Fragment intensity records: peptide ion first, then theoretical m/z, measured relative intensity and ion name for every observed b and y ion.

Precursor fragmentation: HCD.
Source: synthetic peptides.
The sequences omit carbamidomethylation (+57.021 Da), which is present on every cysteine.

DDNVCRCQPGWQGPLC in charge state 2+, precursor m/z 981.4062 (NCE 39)
179.048 <100> (y1) / 231.061 <7> (b2) / 292.133 <28> (y2) / 345.104 <22> (b3) / 389.185 <34> (y3) / 444.173 <10> (b4)
446.207 <30> (y4) / 760.304 <13> (b6) / 920.335 <10> (b7) / 1048.393 <17> (b8) / 1202.468 <13> (b10) / 1388.547 <7> (b11)

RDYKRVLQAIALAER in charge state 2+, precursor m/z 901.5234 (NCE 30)
175.119 <45> (y1) / 272.135 <23> (b2) / 304.162 <2> (y2) / 375.199 <2> (y3) / 435.199 <1> (b3) / 563.294 <2> (b4)
672.404 <2> (y6) / 719.395 <2> (b5) / 749.946 <2> (b13++) / 765.959 <40> (y13++) / 814.468 <34> (b14++) / 823.473 <100> (y14++)
871.500 <49> (y8) / 984.584 <3> (y9) / 1083.652 <4> (y10) / 1239.753 <2> (y11) / 1498.885 <2> (b13) / 1530.911 <8> (y13)
1627.928 <13> (b14) / 1645.938 <2> (y14)

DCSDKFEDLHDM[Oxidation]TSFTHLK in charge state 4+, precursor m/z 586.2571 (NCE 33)
147.113 <85> (y1) / 260.197 <59> (y2) / 276.065 <53> (b2) / 323.190 <25> (y5++) / 397.256 <30> (y3) / 449.224 <14> (y11+++)
498.303 <50> (y4) / 616.790 <41> (y10++) / 622.301 <42> (y15+++) / 624.253 <17> (b10++) / 645.372 <64> (y5) / 660.644 <26> (y16+++)
673.332 <61> (y11++) / 689.654 <100> (y17+++) / 730.846 <42> (y12++) / 732.404 <38> (y6) / 795.367 <46> (y13++) / 833.452 <28> (y7)
868.901 <46> (y14++)

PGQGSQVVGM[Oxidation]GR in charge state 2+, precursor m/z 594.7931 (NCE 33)
155.081 <67> (b2) / 175.119 <45> (y1) / 232.140 <29> (y2) / 283.140 <100> (b3) / 436.197 <89> (y4) / 535.266 <67> (y5)
555.252 <32> (b6) / 634.334 <57> (y6) / 654.321 <46> (b7) / 849.425 <34> (y8) / 906.446 <79> (y9) / 1091.526 <69> (y11)

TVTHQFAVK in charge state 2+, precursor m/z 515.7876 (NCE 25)
147.113 <18> (y1) / 201.123 <29> (b2) / 246.181 <6> (y2) / 302.171 <6> (b3) / 317.218 <3> (y3) / 357.682 <1> (b6++)
365.206 <12> (y6++) / 393.201 <2> (b7++) / 415.730 <100> (y7++) / 439.230 <4> (b4) / 464.287 <6> (y4) / 465.264 <12> (y8++)
567.289 <4> (b5) / 592.345 <12> (y5) / 714.357 <4> (b6) / 729.404 <21> (y6) / 785.394 <14> (b7) / 830.452 <67> (y7)
884.462 <15> (b8) / 929.520 <1> (y8)